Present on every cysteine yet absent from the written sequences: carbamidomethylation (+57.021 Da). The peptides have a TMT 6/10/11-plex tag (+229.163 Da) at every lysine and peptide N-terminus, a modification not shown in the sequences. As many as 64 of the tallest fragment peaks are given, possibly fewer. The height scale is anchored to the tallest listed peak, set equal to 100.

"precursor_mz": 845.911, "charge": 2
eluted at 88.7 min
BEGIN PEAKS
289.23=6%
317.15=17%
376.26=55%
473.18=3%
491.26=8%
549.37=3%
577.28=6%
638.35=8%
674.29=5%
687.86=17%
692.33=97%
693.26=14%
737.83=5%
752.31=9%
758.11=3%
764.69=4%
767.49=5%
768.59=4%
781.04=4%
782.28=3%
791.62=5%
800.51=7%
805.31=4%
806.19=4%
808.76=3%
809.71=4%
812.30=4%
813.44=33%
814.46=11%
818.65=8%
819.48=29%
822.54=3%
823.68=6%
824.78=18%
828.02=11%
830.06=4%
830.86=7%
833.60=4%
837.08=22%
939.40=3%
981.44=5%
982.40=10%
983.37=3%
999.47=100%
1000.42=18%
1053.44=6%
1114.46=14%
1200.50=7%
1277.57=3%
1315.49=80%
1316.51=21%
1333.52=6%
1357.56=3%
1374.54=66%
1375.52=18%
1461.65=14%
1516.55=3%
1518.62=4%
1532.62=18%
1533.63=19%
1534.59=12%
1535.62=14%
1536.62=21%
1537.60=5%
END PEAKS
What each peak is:
m/z 376.26: y1+ +K
m/z 491.26: y2+ +D
m/z 638.35: y3+ +F
m/z 752.31: y4+ +N
m/z 999.47: y6+ +CS
m/z 1114.46: y7+ +D
m/z 1277.57: y8+ +Y
m/z 1374.54: y9+ +P
m/z 687.86: y9++
m/z 317.15: b1+ +S
m/z 577.28: b3+ +PY
m/z 692.33: b4+ +D
m/z 939.40: b6+ +CS
m/z 1053.44: b7+ +N
m/z 1200.50: b8+ +F
m/z 1315.49: b9+ +D
m/z 473.18: y2-H2O+
m/z 981.44: y6-H2O+
m/z 982.40: y6-NH3+
m/z 1357.56: y9-NH3+
m/z 674.29: b4-H2O+
m/z 289.23: a1+
m/z 549.37: a3+
m/z 837.08: parent-H2O++
m/z 693.26: b4+ isotope
m/z 983.37: y6-NH3+ isotope
m/z 1000.42: y6+ isotope
m/z 1316.51: b9+ isotope
m/z 1375.52: y9+ isotope
Best match: SPYDCSNFDK
ID confidence: 99%
PTMs: only the fixed ones
Calculated mass: 1689.8074 Da
Matched intensity: 67%
Bonds covered: 8 of 9
From protein: Protein kinase C theta type (Prkcq, Q02111)
Measured neutral mass: 1689.807 Da
Order not shown by the fragments: C5-S6

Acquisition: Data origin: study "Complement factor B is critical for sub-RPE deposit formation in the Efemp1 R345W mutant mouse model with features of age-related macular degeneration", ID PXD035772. Origin (species): Mus musculus. The proteins underwent trypsin digestion. Instrument = Orbitrap Fusion Lumos; fragmentation = CID. Fragments were measured at unit resolution, so match them within 0.5 m/z.